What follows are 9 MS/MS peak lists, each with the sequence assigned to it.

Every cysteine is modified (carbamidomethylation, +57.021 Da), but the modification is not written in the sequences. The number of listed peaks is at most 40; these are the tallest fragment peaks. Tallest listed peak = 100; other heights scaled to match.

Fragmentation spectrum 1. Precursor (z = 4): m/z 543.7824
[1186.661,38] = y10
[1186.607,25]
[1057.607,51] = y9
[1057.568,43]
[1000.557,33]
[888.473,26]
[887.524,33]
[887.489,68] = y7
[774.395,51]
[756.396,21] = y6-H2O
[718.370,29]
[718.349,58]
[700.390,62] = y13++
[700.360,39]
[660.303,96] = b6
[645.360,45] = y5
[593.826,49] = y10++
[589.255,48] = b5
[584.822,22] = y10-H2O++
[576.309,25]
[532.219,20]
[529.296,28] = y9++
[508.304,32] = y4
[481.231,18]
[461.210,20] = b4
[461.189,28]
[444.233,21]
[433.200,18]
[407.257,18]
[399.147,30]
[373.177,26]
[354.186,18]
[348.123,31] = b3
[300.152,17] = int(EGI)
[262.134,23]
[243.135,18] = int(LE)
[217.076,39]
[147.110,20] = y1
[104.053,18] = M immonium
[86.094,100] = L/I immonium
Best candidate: TDMIQALGGVEGILEHTLFK
Posterior probability: 99%
Bond coverage: 11 of 19 | Precursor neutral mass: 2171.100 Da

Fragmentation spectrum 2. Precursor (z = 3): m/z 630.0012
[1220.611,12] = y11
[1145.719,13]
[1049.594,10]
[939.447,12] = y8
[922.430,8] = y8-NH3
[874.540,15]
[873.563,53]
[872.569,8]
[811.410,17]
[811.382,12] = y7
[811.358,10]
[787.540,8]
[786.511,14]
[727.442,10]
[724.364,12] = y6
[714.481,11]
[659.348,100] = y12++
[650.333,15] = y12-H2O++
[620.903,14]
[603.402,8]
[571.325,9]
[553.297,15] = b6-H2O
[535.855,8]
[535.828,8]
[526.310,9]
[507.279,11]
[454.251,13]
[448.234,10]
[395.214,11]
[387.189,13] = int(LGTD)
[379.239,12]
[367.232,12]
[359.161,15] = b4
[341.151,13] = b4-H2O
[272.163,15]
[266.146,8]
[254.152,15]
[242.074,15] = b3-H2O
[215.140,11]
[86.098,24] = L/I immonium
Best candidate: DGSVLVPPALQSYLGTDR
Posterior probability: 90%
Bond coverage: 6 of 17 | Precursor neutral mass: 1886.982 Da

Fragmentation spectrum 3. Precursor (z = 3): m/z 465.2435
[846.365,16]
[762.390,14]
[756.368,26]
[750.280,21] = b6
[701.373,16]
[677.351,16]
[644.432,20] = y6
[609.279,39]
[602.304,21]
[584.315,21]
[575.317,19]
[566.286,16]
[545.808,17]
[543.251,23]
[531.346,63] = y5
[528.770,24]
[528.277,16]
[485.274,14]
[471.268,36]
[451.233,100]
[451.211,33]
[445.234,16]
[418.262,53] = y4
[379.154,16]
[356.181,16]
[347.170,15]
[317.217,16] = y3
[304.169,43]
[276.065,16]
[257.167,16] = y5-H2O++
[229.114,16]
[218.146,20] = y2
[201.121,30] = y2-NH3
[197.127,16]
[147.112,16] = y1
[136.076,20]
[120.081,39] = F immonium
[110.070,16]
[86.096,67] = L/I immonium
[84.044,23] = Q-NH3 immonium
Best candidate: AFCDQQLLTVAK
Posterior probability: 99%
Bond coverage: 6 of 11 | Precursor neutral mass: 1392.709 Da

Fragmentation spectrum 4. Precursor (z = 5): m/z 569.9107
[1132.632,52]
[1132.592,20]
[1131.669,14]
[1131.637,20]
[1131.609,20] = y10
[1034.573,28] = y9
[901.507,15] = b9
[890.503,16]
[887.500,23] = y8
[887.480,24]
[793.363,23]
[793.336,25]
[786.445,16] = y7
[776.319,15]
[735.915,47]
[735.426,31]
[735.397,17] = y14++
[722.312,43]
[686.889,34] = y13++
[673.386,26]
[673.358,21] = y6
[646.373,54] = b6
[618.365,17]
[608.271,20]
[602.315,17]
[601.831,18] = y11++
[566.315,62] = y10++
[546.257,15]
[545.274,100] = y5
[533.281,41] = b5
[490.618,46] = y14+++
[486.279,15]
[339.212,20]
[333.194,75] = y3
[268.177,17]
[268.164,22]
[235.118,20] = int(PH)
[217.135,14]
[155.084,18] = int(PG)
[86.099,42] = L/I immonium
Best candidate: LPHANIPSATSSLSPGLAPFTLKPDGTR
Posterior probability: 90%
Bond coverage: 13 of 27 | Precursor neutral mass: 2844.517 Da

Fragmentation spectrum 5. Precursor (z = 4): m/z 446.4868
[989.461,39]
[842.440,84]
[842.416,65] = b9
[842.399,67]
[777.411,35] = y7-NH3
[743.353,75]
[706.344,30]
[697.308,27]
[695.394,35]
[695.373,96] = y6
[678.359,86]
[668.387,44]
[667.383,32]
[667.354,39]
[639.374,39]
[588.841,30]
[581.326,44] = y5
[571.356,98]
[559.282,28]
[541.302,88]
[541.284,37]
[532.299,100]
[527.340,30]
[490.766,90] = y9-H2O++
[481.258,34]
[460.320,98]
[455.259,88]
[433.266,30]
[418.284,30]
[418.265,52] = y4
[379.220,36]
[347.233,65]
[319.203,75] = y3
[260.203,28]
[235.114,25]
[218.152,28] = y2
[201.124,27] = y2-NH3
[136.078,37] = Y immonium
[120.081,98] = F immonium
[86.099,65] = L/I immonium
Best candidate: VAGHSLGYGFVNYVTAK
Posterior probability: 90%
Bond coverage: 6 of 16 | Precursor neutral mass: 1781.918 Da

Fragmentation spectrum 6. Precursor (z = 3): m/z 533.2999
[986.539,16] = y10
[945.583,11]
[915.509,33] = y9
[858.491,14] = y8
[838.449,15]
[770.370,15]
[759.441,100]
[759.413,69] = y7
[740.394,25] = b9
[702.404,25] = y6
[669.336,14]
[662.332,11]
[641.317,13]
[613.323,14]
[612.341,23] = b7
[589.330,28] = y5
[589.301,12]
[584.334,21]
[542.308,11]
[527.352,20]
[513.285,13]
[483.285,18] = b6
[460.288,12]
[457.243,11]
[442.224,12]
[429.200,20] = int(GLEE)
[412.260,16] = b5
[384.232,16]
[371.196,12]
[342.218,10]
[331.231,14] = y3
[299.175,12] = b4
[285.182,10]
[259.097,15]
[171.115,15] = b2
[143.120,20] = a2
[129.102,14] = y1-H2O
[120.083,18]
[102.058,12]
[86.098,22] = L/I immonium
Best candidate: VAGALAEAGVGLEEIAK
Posterior probability: 99%
Bond coverage: 11 of 16 | Precursor neutral mass: 1596.878 Da

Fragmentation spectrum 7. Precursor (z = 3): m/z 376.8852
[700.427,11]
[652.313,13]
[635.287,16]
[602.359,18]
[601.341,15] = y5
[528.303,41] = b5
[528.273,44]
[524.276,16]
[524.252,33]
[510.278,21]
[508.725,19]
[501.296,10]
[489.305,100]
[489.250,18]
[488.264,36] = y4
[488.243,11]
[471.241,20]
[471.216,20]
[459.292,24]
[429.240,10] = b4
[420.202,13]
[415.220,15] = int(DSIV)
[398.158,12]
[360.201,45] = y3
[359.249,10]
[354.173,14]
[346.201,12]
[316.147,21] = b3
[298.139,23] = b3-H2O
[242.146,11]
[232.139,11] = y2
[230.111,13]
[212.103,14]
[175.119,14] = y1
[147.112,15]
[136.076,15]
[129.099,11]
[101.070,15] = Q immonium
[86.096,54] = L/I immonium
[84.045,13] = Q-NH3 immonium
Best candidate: LDSIVIQQGR
Posterior probability: 99%
Bond coverage: 7 of 9 | Precursor neutral mass: 1127.634 Da

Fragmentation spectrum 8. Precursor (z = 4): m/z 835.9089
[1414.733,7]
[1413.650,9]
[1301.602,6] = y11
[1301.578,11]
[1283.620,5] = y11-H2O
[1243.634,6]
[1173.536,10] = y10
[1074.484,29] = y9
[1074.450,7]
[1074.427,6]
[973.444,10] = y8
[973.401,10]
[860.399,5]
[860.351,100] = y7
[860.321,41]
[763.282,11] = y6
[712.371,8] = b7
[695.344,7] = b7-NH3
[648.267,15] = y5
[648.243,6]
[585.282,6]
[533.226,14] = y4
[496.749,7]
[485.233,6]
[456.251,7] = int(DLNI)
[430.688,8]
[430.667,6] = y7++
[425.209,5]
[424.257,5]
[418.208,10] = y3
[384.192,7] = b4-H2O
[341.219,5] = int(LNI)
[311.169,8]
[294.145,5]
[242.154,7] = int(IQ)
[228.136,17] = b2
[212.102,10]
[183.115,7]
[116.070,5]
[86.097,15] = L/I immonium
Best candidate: INSSPNVNTTASGVEDLNIIQVTIPDDDNER
Posterior probability: 90%
Bond coverage: 11 of 30 | Precursor neutral mass: 3339.606 Da

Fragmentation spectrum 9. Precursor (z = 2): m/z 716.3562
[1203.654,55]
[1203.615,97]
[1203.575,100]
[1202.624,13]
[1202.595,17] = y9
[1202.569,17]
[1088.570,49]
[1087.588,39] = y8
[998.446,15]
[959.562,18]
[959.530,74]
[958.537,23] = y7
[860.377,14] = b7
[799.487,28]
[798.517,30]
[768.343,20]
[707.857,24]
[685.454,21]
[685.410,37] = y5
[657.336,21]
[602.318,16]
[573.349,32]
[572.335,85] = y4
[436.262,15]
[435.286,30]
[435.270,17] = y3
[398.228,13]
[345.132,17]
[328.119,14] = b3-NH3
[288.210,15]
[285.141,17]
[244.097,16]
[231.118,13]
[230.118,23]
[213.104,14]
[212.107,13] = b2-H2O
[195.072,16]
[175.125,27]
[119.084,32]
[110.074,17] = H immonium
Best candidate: TQDECILHFLR
Posterior probability: 99%
Bond coverage: 6 of 10 | Precursor neutral mass: 1430.698 Da

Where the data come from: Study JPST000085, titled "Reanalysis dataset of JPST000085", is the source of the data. Derived from Homo sapiens. Deep single-shot proteome profiling of a human induced pluripotent stem cell line using a two-meter monolithic silica C18 capillary column without prefractionation. There are no experimental groups; runs appear to be repeated analyses of three samples. Proteins were digested with trypsin. Acquisition instrument: TripleTOF 5600.